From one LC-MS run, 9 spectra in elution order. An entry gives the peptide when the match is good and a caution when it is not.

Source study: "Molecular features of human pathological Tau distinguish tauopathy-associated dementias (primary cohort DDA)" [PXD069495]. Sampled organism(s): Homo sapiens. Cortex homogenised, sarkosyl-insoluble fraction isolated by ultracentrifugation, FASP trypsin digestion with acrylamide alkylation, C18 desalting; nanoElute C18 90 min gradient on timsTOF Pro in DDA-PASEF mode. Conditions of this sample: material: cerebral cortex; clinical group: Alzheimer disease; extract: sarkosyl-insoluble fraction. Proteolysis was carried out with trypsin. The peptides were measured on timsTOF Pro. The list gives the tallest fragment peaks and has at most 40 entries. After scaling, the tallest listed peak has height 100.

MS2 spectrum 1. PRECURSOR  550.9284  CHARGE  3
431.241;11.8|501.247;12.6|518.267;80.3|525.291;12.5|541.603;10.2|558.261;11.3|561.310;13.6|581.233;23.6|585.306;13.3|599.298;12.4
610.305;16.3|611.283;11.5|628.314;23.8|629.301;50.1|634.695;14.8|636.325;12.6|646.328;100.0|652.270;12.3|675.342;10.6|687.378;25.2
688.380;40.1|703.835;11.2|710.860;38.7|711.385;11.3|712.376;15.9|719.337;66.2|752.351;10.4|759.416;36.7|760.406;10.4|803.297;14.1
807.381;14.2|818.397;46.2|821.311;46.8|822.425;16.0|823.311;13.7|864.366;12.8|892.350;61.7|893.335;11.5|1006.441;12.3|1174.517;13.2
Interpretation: (-18.01)-EEC(+71.04)DKYALQSQQR
P(correct): 0.65
Other candidates: none found
Peak labels:
431.241;11.8 = y3+|501.247;12.6 = y4-NH3+|518.267;80.3 = y4+|525.291;12.5 = ?|541.603;10.2 = ?|558.261;11.3 = ?|561.310;13.6 = y9++|581.233;23.6 = ?|585.306;13.3 = ?|599.298;12.4 = ?
610.305;16.3 = y10-NH3++|611.283;11.5 = ?|628.314;23.8 = y5-H2O+|629.301;50.1 = y5-NH3+|634.695;14.8 = ?|636.325;12.6 = ?|646.328;100.0 = y5+|652.270;12.3 = ?|675.342;10.6 = ?|687.378;25.2 = ?
688.380;40.1 = ?|703.835;11.2 = ?|710.860;38.7 = ?|711.385;11.3 = ?|712.376;15.9 = ?|719.337;66.2 = ?|752.351;10.4 = ?|759.416;36.7 = y6+|760.406;10.4 = ?|803.297;14.1 = b6-H2O+
807.381;14.2 = ?|818.397;46.2 = ?|821.311;46.8 = b6+|822.425;16.0 = ?|823.311;13.7 = ?|864.366;12.8 = ?|892.350;61.7 = b7+|893.335;11.5 = ?|1006.441;12.3 = ?|1174.517;13.2 = ?

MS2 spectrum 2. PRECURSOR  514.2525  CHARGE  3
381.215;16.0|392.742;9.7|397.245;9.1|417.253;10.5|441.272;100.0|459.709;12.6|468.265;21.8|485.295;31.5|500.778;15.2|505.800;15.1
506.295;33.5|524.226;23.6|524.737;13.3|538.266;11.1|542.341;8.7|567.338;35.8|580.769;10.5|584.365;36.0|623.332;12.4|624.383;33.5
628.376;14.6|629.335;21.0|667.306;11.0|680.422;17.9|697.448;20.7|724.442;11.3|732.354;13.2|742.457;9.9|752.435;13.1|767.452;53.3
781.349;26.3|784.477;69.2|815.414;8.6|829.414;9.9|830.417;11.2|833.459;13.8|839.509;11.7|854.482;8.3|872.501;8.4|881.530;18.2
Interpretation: not identified

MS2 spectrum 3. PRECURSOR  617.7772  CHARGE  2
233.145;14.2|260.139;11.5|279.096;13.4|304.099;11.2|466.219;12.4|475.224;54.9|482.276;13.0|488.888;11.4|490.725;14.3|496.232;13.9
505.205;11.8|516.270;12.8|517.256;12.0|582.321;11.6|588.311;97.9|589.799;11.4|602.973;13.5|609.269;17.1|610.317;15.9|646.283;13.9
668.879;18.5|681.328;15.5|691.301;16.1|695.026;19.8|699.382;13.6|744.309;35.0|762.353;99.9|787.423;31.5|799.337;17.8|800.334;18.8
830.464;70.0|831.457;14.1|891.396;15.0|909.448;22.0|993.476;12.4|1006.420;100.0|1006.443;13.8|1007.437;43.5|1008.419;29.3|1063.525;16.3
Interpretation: DIDEC(+71.04)LQN(+0.98)GR
P(correct): 0.85
Other candidates: DIDEC(+71.04)LQ(+0.98)NGR (confidence 0.15)
The fragments leave the site open.
Peak labels (first sequence):
233.145;14.2 = ?|260.139;11.5 = ?|279.096;13.4 = ?|304.099;11.2 = ?|466.219;12.4 = ?|475.224;54.9 = y4+|482.276;13.0 = ?|488.888;11.4 = ?|490.725;14.3 = ?|496.232;13.9 = ?
505.205;11.8 = ?|516.270;12.8 = ?|517.256;12.0 = ?|582.321;11.6 = ?|588.311;97.9 = y5+|589.799;11.4 = ?|602.973;13.5 = ?|609.269;17.1 = ?|610.317;15.9 = ?|646.283;13.9 = ?
668.879;18.5 = ?|681.328;15.5 = ?|691.301;16.1 = ?|695.026;19.8 = ?|699.382;13.6 = ?|744.309;35.0 = ?|762.353;99.9 = y6+|787.423;31.5 = ?|799.337;17.8 = ?|800.334;18.8 = ?
830.464;70.0 = ?|831.457;14.1 = ?|891.396;15.0 = y7+|909.448;22.0 = ?|993.476;12.4 = ?|1006.420;100.0 = y8+|1006.443;13.8 = ?|1007.437;43.5 = ?|1008.419;29.3 = ?|1063.525;16.3 = ?

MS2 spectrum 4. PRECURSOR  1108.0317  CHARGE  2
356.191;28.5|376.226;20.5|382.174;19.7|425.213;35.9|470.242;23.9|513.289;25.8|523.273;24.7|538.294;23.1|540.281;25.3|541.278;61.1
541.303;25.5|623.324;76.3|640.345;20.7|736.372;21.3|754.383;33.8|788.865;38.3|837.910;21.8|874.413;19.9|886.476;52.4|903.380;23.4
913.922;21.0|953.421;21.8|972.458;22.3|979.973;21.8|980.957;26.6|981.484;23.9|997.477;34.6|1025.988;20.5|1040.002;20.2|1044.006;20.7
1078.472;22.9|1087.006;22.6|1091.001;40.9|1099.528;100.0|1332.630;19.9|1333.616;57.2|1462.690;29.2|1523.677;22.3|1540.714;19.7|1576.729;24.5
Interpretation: GAQVNAVNQN(+0.98)GC(+71.04)TPLHYAASK
P(correct): 0.95
Other candidates: none found
Peak labels:
356.191;28.5 = b4+|376.226;20.5 = y4+|382.174;19.7 = ?|425.213;35.9 = ?|470.242;23.9 = b5+|513.289;25.8 = ?|523.273;24.7 = b6-H2O+|538.294;23.1 = ?|540.281;25.3 = ?|541.278;61.1 = b6+
541.303;25.5 = ?|623.324;76.3 = b7-NH3+|640.345;20.7 = b7+|736.372;21.3 = b8-H2O+|754.383;33.8 = b8+|788.865;38.3 = ?|837.910;21.8 = y15++|874.413;19.9 = ?|886.476;52.4 = y8+|903.380;23.4 = ?
913.922;21.0 = ?|953.421;21.8 = ?|972.458;22.3 = ?|979.973;21.8 = y18++|980.957;26.6 = ?|981.484;23.9 = ?|997.477;34.6 = b10+|1025.988;20.5 = b20-H2O++|1040.002;20.2 = ?|1044.006;20.7 = y19++
1078.472;22.9 = ?|1087.006;22.6 = ?|1091.001;40.9 = ?|1099.528;100.0 = parent-NH3++|1332.630;19.9 = ?|1333.616;57.2 = y12+|1462.690;29.2 = ?|1523.677;22.3 = ?|1540.714;19.7 = ?|1576.729;24.5 = ?

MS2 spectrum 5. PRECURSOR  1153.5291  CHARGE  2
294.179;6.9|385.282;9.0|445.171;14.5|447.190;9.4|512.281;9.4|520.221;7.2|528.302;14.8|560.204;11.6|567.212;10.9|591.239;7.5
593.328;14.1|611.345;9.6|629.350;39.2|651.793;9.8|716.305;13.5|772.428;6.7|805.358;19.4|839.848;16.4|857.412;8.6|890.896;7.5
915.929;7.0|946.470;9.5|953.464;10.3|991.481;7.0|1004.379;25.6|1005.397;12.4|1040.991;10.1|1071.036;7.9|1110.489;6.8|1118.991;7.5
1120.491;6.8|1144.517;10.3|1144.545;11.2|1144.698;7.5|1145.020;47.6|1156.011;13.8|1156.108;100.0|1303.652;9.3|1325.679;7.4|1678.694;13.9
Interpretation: LTVVDTPGYGDAINC(+71.04)RDC(+47.98)FK
P(correct): 0.40
Other candidates: none found
Peak labels:
294.179;6.9 = y2+|385.282;9.0 = ?|445.171;14.5 = y3+|447.190;9.4 = ?|512.281;9.4 = ?|520.221;7.2 = ?|528.302;14.8 = b5+|560.204;11.6 = y4+|567.212;10.9 = ?|591.239;7.5 = ?
593.328;14.1 = ?|611.345;9.6 = b6-H2O+|629.350;39.2 = b6+|651.793;9.8 = ?|716.305;13.5 = y5+|772.428;6.7 = ?|805.358;19.4 = ?|839.848;16.4 = ?|857.412;8.6 = ?|890.896;7.5 = ?
915.929;7.0 = ?|946.470;9.5 = b9+|953.464;10.3 = ?|991.481;7.0 = ?|1004.379;25.6 = y7+|1005.397;12.4 = ?|1040.991;10.1 = ?|1071.036;7.9 = ?|1110.489;6.8 = ?|1118.991;7.5 = ?
1120.491;6.8 = ?|1144.517;10.3 = parent-H2O++|1144.545;11.2 = ?|1144.698;7.5 = ?|1145.020;47.6 = parent-NH3++|1156.011;13.8 = ?|1156.108;100.0 = ?|1303.652;9.3 = ?|1325.679;7.4 = ?|1678.694;13.9 = ?

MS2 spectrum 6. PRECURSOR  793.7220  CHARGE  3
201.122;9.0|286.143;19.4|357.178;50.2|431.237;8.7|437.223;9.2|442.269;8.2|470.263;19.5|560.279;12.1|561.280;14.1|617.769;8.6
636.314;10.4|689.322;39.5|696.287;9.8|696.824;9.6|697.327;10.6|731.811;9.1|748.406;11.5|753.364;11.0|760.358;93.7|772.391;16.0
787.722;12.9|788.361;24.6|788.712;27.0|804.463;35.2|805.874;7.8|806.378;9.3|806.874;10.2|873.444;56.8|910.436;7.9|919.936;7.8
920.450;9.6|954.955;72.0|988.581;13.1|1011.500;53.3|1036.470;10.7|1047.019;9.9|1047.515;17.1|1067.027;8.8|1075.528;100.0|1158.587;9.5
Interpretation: (+27.99)-KGDTFSC(+71.04)MVGHEALPLAFTQK
P(correct): 0.20
Other candidates: KGDTFS(+27.99)C(+71.04)MVGHEALPLAFTQK (confidence 0.10)
The fragments leave the site open.
Peak labels (first sequence):
201.122;9.0 = ?|286.143;19.4 = ?|357.178;50.2 = ?|431.237;8.7 = ?|437.223;9.2 = ?|442.269;8.2 = ?|470.263;19.5 = ?|560.279;12.1 = ?|561.280;14.1 = ?|617.769;8.6 = ?
636.314;10.4 = ?|689.322;39.5 = ?|696.287;9.8 = b12++|696.824;9.6 = ?|697.327;10.6 = ?|731.811;9.1 = b13++|748.406;11.5 = ?|753.364;11.0 = ?|760.358;93.7 = ?|772.391;16.0 = ?
787.722;12.9 = parent-H2O+++|788.361;24.6 = b14++|788.712;27.0 = ?|804.463;35.2 = y7+|805.874;7.8 = ?|806.378;9.3 = ?|806.874;10.2 = ?|873.444;56.8 = ?|910.436;7.9 = ?|919.936;7.8 = b17-H2O++
920.450;9.6 = ?|954.955;72.0 = ?|988.581;13.1 = y9+|1011.500;53.3 = ?|1036.470;10.7 = ?|1047.019;9.9 = ?|1047.515;17.1 = ?|1067.027;8.8 = ?|1075.528;100.0 = ?|1158.587;9.5 = ?

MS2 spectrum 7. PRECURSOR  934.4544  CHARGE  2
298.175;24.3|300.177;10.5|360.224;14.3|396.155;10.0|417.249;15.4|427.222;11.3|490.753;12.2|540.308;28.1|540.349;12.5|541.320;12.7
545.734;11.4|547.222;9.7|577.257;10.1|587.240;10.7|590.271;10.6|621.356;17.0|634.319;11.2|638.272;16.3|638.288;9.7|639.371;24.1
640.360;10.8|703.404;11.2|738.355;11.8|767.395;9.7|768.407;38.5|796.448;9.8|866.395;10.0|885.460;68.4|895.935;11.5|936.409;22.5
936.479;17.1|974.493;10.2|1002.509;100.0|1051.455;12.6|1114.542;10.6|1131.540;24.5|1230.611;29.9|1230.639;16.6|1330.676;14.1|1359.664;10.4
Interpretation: T(+79.97)ITLEVEPSDTIENVK
P(correct): 0.50
Other candidates: TIT(+79.97)LEVEPSDTIENVK (confidence 0.40)
The fragments leave the site open.
Peak labels (first sequence):
298.175;24.3 = b3-H3PO4+|300.177;10.5 = ?|360.224;14.3 = y3+|396.155;10.0 = b3+|417.249;15.4 = ?|427.222;11.3 = ?|490.753;12.2 = ?|540.308;28.1 = b5-H3PO4+|540.349;12.5 = ?|541.320;12.7 = ?
545.734;11.4 = ?|547.222;9.7 = ?|577.257;10.1 = ?|587.240;10.7 = ?|590.271;10.6 = ?|621.356;17.0 = ?|634.319;11.2 = ?|638.272;16.3 = b5+|638.288;9.7 = ?|639.371;24.1 = b6-H3PO4+
640.360;10.8 = ?|703.404;11.2 = y6+|738.355;11.8 = ?|767.395;9.7 = ?|768.407;38.5 = b7-H3PO4+|796.448;9.8 = ?|866.395;10.0 = b7+|885.460;68.4 = parent-H3PO4++|895.935;11.5 = ?|936.409;22.5 = ?
936.479;17.1 = ?|974.493;10.2 = ?|1002.509;100.0 = y9+|1051.455;12.6 = ?|1114.542;10.6 = y10-NH3+|1131.540;24.5 = y10+|1230.611;29.9 = y11+|1230.639;16.6 = ?|1330.676;14.1 = ?|1359.664;10.4 = y12+

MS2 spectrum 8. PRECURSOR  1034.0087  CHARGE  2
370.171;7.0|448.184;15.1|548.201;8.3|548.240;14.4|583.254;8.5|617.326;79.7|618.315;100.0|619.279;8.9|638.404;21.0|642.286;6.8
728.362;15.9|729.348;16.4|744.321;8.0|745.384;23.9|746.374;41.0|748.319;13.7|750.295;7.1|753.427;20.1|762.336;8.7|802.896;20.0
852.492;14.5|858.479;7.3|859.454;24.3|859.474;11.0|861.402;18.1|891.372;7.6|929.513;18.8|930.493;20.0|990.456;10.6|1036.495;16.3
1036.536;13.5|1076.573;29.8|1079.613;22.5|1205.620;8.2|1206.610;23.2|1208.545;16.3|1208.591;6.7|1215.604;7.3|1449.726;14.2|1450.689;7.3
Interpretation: VTTMDAELEFAIQPNTTGK at M+1
P(correct): 0.60
Other candidates: VTTMDAELEFAIQPN(+0.98)TTGK (confidence 0.10); VTTMDAELEFAIQ(+0.98)PNTTGK (confidence 0.10)
Peak labels (first sequence):
370.171;7.0 = ?|448.184;15.1 = ?|548.201;8.3 = ?|548.240;14.4 = b5+|583.254;8.5 = ?|617.326;79.7 = y6+|618.315;100.0 = ?|619.279;8.9 = b6+|638.404;21.0 = ?|642.286;6.8 = ?
728.362;15.9 = y7-NH3+|729.348;16.4 = ?|744.321;8.0 = ?|745.384;23.9 = y7+|746.374;41.0 = ?|748.319;13.7 = b7+|750.295;7.1 = ?|753.427;20.1 = ?|762.336;8.7 = ?|802.896;20.0 = ?
852.492;14.5 = ?|858.479;7.3 = y8+|859.454;24.3 = ?|859.474;11.0 = y8+ isotope|861.402;18.1 = b8+|891.372;7.6 = ?|929.513;18.8 = y9+|930.493;20.0 = ?|990.456;10.6 = b9+|1036.495;16.3 = ?
1036.536;13.5 = ?|1076.573;29.8 = y10+|1079.613;22.5 = ?|1205.620;8.2 = y11+|1206.610;23.2 = ?|1208.545;16.3 = b11+|1208.591;6.7 = ?|1215.604;7.3 = ?|1449.726;14.2 = ?|1450.689;7.3 = ?

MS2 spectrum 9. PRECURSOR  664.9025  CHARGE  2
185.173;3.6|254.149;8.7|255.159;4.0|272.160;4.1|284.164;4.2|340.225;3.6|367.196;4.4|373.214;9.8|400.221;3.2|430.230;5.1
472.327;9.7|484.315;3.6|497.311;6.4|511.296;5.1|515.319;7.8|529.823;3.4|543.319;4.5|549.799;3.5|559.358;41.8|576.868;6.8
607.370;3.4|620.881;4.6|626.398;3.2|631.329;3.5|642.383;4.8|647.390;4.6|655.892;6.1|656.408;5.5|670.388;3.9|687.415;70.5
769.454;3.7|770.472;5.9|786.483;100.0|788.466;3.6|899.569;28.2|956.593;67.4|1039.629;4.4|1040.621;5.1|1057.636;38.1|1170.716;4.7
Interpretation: ASLTGLVQSALLR
P(correct): 0.99
Other candidates: none found
Peak labels:
185.173;3.6 = ?|254.149;8.7 = b3-H2O+|255.159;4.0 = ?|272.160;4.1 = b3+|284.164;4.2 = ?|340.225;3.6 = ?|367.196;4.4 = ?|373.214;9.8 = b4+|400.221;3.2 = int QSAL|430.230;5.1 = b5+
472.327;9.7 = y4+|484.315;3.6 = ?|497.311;6.4 = ?|511.296;5.1 = ?|515.319;7.8 = a6+|529.823;3.4 = ?|543.319;4.5 = b6+|549.799;3.5 = ?|559.358;41.8 = y5+|576.868;6.8 = y11-H2O++
607.370;3.4 = ?|620.881;4.6 = ?|626.398;3.2 = ?|631.329;3.5 = ?|642.383;4.8 = b7+|647.390;4.6 = ?|655.892;6.1 = parent-H2O++|656.408;5.5 = ?|670.388;3.9 = y6-NH3+|687.415;70.5 = y6+
769.454;3.7 = y7-NH3+|770.472;5.9 = ?|786.483;100.0 = y7+|788.466;3.6 = ?|899.569;28.2 = y8+|956.593;67.4 = y9+|1039.629;4.4 = y10-H2O+|1040.621;5.1 = y10-NH3+|1057.636;38.1 = y10+|1170.716;4.7 = y11+